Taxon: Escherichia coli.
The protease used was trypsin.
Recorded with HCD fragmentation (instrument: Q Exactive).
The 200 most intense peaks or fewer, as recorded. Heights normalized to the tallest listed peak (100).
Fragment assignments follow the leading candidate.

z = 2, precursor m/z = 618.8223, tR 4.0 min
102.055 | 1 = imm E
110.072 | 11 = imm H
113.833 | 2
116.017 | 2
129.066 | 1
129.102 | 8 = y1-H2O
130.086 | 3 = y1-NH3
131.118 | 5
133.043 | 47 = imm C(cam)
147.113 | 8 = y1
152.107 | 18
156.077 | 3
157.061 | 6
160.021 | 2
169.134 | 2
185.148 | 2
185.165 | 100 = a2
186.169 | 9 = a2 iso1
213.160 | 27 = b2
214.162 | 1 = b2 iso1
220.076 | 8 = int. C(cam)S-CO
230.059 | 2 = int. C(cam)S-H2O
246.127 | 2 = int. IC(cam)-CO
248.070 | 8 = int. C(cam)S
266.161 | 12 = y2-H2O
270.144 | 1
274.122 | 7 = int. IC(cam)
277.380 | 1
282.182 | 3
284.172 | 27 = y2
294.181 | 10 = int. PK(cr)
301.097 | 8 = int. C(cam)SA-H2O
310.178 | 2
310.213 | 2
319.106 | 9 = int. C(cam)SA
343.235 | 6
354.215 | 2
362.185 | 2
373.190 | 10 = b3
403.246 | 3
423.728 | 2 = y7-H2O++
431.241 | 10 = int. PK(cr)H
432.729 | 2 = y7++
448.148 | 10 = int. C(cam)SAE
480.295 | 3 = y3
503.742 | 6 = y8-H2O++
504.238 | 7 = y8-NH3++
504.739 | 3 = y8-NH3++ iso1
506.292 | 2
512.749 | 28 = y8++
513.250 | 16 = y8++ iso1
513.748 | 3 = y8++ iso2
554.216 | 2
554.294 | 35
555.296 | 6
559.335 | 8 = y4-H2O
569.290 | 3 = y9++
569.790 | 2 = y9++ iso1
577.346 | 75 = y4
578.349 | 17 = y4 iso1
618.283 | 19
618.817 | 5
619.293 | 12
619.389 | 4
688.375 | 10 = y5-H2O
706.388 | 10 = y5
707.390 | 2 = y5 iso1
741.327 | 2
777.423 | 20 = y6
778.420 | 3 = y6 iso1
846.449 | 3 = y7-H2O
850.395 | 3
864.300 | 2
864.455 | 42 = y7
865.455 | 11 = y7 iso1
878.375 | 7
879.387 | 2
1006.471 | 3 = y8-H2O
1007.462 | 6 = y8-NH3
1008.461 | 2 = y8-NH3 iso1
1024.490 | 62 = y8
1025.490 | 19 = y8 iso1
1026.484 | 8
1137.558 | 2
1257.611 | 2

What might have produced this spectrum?
1. VIC(cam)SAEPK(cr)HK - 0.99

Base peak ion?
m/z 185.165 is labelled a2, which refers to the first 2 residues (VI), charge 1+, minus CO.

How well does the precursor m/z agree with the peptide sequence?
By calculation the m/z is 618.8239, which means an error of -2.6 ppm.

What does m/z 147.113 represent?
m/z 147.113, ion y1, the last residue (K), charge 1+.

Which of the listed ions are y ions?
y1, y2, y3, y4, y5, y6, y7, y8 and y9.